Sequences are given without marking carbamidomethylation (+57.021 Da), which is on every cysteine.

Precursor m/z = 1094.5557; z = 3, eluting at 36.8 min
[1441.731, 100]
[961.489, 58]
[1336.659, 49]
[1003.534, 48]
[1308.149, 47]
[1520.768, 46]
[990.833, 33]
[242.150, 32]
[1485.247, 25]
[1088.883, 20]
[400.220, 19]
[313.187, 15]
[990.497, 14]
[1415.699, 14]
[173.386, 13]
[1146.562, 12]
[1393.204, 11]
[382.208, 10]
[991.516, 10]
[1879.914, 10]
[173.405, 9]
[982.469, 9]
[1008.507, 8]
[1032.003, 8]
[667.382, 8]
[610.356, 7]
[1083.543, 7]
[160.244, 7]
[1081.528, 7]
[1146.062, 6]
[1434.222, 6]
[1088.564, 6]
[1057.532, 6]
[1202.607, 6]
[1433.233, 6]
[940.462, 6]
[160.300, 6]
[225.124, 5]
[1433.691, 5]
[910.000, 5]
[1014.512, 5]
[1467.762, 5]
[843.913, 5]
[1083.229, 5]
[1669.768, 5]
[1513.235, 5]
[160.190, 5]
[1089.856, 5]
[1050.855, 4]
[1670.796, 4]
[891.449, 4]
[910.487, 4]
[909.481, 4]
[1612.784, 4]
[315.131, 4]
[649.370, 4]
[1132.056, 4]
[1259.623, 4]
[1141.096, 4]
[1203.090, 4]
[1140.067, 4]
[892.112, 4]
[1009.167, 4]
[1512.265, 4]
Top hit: LQASPLGPNLEVVNYRDPQ[Deamidated]ADPLYGVNNAR
Certainty: 95%
Competing matches: -
PTMs: deamidation on Q19
Molecular formula: C144H225N41O47
Calculated mass: 3280.6477 Da
Error: -0.7 ppm
Matched intensity: 70%
Cleavages seen: 15 of 29
From protein: N,N-dimethylformamidase beta subunit-like C-terminal domain-containing protein (FEAC_25180, A0A0D8FRJ6)
Observed mass: 3280.645 Da
Labelled peaks:
  225.124 b2-17
  242.150 b2
  313.187 b3
  382.208 b4-18
  400.220 b4
  610.356 b6
  649.370 b7-18
  667.382 b7
  843.913 y15^2
  982.469 y17^2
  990.497 y27^3
  990.833 y27^3 isotope
  1003.534 y9
  1032.003 y18^2
  1081.528 y19^2
  1088.564 p-18^3
  1088.883 p-17^3
  1140.067 b21^2
  1146.062 y20^2
  1146.562 y20^2 isotope
  1202.607 y21^2
  1259.623 y22^2
  1308.149 y23^2
  1336.659 y24^2
  1393.204 y25^2
  1415.699 y13
  1441.731 y26^2
  1485.247 y27^2
  1512.265 y28-17^2
  1520.768 y28^2

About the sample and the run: The biological source of the sample is Ferrimicrobium acidiphilum DSM 19497. Recorded for this sample: run type: fraction series; strain: DSM 19497; material: cells; fraction: basic reverse phase fraction 11. Digested with trypsin. Instrument used: Orbitrap Fusion. Fragmentation used: HCD.